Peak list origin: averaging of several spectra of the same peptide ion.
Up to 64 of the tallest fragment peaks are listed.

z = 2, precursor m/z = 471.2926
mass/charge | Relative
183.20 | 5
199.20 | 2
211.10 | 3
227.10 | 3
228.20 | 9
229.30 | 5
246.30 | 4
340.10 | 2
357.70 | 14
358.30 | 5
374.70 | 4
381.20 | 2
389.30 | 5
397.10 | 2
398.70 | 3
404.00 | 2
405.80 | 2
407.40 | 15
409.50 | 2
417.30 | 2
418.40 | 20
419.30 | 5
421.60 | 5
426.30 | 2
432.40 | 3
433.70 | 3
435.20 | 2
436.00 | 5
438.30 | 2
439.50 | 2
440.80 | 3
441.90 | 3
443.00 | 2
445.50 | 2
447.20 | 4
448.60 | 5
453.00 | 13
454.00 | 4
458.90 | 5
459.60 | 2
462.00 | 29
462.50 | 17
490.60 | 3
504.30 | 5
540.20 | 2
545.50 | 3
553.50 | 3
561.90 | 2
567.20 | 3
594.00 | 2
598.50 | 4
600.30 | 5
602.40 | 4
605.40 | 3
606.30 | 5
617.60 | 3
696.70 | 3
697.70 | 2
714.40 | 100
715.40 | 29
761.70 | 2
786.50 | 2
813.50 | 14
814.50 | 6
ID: KVPLDLTR
How sure: 0.99
Chemical formula: C42H76N12O12; Theoretical neutral mass: 940.5706 Da; Backbone bonds with an ion: 4 of 7; Protein's organism: Schizosaccharomyces pombe
Assigned peaks:
211.10: b2-NH3
228.20: b2
357.70: y6^2
389.30: y3
407.40: y7^2
438.30: b4
462.50: parent-H2O^2
504.30: y4
553.50: b5
714.40: y6
715.40: y6+i
813.50: y7
814.50: y7+i

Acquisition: The sample originates from Schizosaccharomyces pombe. Fragmentation mode: CID. Fragments were measured at unit resolution, so match them within 0.5 m/z.